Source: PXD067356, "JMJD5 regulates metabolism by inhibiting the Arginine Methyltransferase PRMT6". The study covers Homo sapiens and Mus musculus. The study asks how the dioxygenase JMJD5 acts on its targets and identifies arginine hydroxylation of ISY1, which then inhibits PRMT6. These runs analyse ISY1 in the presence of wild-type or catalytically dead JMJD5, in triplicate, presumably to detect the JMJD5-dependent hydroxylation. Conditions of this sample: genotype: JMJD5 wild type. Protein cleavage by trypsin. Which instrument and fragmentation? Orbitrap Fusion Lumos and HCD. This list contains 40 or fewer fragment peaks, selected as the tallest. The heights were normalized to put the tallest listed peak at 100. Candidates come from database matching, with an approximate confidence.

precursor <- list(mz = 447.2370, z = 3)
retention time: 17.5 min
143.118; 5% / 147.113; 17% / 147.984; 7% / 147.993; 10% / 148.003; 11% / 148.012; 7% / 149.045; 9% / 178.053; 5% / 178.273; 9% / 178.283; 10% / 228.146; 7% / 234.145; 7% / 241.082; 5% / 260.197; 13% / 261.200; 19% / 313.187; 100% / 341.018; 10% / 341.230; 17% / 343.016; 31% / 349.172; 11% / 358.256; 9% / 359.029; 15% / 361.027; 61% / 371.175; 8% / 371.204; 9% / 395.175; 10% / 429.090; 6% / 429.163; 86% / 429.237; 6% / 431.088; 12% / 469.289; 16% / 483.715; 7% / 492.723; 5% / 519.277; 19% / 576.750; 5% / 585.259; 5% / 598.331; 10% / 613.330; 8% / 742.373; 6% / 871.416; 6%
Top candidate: RALQEEELHSK [high, 99%]
PTMs: none
Formula: C56H94N18O20
Calculated monoisotopic mass: 1338.6892 Da
Error: -0.0 ppm
Explained intensity: 17%
Cleavages seen: 8 of 10
Source protein: Centrosomal protein of 128 kDa (CEP128, Q6ZU80)
Position in protein: 553-563
Organism: Homo sapiens
Neutral mass: 1338.689 Da
Stretches of unproven order: R1-A2, E7-L8
Marked peaks: 147.113 is y1 | 234.145 is y2 | 371.204 is y3 | 613.330 is y5 | 742.373 is y6 | 871.416 is y7 | 228.146 is b2 | 341.230 is b3 | 469.289 is b4 | 598.331 is b5